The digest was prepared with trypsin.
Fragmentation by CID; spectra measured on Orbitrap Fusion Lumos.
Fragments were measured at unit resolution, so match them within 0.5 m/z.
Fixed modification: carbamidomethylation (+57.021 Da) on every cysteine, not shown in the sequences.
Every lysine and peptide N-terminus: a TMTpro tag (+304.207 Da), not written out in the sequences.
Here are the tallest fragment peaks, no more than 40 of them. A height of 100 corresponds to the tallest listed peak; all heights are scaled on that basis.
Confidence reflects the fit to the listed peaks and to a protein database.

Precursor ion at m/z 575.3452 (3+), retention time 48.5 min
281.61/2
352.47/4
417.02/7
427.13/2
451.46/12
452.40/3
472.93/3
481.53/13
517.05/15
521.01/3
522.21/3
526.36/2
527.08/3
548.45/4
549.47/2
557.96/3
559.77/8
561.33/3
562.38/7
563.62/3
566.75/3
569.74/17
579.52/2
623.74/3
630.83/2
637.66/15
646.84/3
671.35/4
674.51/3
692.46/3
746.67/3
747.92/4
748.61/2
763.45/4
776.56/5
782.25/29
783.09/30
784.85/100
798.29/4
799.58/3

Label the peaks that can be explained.
- y1, 451.46
- y2, 579.52
- y3, 692.46
- y4, 763.45
- b5²⁺, 481.53
- b6²⁺, 517.05
- b8²⁺, 637.66
- p-H2O³⁺, 569.74
- y1 isotope, 452.40

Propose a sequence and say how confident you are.
RLEEEALQK
ID confidence: 95%

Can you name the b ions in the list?
b5, b6 and b8.

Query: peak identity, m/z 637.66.
Ion: b8²⁺. m/z: 637.66. Corresponds to the first 8 residues (RLEEEALQ), charge 2+.

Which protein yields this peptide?
Rho GTPase-activating protein 29 (ARHGAP29, Q52LW3), residues 373 to 381.

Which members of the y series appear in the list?
y1, y2, y3 and y4.